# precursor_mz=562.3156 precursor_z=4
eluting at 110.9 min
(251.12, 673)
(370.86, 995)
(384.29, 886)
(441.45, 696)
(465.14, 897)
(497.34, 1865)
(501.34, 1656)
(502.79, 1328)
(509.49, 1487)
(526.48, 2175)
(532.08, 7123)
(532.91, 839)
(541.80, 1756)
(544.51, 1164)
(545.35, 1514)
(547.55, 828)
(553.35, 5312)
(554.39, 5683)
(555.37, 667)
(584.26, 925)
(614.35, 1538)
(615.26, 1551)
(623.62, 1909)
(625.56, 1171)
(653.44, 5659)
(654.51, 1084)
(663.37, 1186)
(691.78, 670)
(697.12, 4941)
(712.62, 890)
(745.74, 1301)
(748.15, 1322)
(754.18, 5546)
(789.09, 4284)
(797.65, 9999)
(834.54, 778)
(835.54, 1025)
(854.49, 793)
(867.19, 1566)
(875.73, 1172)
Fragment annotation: 441.45 (y7++); 623.62 (y10++ +QVH); 697.12 (y11++ +F); 465.14 (y11+++); 754.18 (y12++ +N); 797.65 (y13++ +S); 532.08 (y13+++); 875.73 (y15++ +GV); 584.26 (y15+++); 384.29 (b3 +[Carbamyl]-IRA); 497.34 (b4 +I); 554.39 (b5 +G); 653.44 (b6 +V); 370.86 (b7++ +S); 854.49 (b8 +N); 501.34 (b9++ +F); 663.37 (b17+++); 614.35 (y5-NH3 or y10-H2O++); 625.56 (b16+++ or a6); 555.37 (b5 isotope); 654.51 (b6 isotope)
Rank 1: [Carbamyl]-IRAIGVSNFQVHHLEELLK
Confidence: 0.80
Neutral mass: 2245.233 Da

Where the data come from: The sample is from Bacillus subtilis subsp. subtilis str. 168. Protease: trypsin. The fragmentation method was CID. Fragments were measured at unit resolution, so match them within 0.5 m/z.